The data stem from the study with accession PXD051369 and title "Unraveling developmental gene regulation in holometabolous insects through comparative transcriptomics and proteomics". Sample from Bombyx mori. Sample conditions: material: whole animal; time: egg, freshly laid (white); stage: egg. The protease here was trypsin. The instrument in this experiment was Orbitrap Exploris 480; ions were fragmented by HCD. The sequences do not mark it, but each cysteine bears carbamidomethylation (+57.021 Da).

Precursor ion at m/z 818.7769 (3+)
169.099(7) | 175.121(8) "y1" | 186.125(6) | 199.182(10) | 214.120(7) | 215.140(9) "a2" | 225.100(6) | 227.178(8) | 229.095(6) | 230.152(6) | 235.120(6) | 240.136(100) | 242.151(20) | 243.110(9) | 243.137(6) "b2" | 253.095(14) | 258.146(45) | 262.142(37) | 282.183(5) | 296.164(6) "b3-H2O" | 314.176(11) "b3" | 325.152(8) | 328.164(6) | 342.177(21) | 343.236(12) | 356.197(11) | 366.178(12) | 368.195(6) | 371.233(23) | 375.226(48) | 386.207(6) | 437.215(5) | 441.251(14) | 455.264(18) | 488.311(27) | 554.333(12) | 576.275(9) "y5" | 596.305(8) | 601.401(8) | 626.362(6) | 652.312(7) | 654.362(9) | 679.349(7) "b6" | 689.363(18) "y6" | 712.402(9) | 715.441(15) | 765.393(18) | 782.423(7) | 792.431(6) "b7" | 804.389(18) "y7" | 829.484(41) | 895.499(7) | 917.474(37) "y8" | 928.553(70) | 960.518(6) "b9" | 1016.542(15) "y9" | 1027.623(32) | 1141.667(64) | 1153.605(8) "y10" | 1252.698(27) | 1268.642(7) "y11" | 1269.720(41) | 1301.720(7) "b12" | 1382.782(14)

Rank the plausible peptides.
EIALHDLPAIIDHVLDISGQER (99%)

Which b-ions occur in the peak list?
b2, b3, b6, b7, b9 and b12.

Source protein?
Egg-specific protein (693022, Q17219), residues 300 to 321.

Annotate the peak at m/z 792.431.
m/z 792.431 corresponds to b7, i.e. the first 7 residues (EIALHDL), charge 1+.

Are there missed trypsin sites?
There are none.